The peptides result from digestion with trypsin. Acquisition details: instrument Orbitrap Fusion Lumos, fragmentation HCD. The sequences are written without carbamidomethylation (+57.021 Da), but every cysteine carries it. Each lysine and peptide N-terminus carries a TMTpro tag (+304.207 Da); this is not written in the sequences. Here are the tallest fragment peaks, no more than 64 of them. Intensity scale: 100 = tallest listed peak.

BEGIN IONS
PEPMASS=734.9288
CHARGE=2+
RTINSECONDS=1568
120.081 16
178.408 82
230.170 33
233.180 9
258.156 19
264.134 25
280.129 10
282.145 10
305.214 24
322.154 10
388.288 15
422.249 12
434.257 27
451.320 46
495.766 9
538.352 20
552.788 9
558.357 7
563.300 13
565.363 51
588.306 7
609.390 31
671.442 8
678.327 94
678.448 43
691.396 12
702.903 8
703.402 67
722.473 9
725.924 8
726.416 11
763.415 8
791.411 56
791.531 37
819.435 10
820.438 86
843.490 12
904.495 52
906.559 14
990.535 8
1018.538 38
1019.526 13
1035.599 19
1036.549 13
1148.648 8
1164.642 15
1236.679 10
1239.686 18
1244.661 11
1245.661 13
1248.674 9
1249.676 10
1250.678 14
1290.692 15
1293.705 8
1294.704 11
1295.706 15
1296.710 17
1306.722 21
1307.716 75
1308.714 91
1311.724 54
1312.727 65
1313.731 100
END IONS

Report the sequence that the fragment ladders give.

Taking the precursor at m/z 734.9288 with its charge of 2+, we get a neutral mass of 1467.843 Da.

y ladder as read from the C-terminus, with water plus a proton (19.018) as the base:
y1 451.320: +432.302 = K(+304.21)
y2 565.363: +114.043 = N
y3 678.448: +113.085 = L/I
y4 791.531: +113.083 = L/I
y5 906.559: +115.028 = D
y6 1035.599: +129.040 = E
Final y -> MH+: 433.25 = E with the terminal +304.21

b-ion series, N-terminus onward, starting at 1.007 (a proton):
b1 434.257: +433.250 = E with the terminal +304.21
b2 563.300: +129.043 = E
b3 678.327: +115.027 = D
b4 791.411: +113.084 = L/I
b5 904.495: +113.084 = L/I
b6 1018.538: +114.043 = N
Going from the last b ion to the whole peptide (MH+ minus water): 432.30 = K(+304.21)

EEDILNK is the matched peptide, and its calculated mass is 1467.843 Da. The mass differences alone cannot distinguish L from I.

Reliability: firm
Matched peaks:
678.327,b3
791.411,b4
904.495,b5
565.363,y2
451.320,y1
678.448,y3
1018.538,b6
791.531,y4
434.257,b1
305.214,intact tag
1035.599,y6
906.559,y5
563.300,b2
726.416,precursor-NH3++
725.924,precursor-H2O++
763.415,a4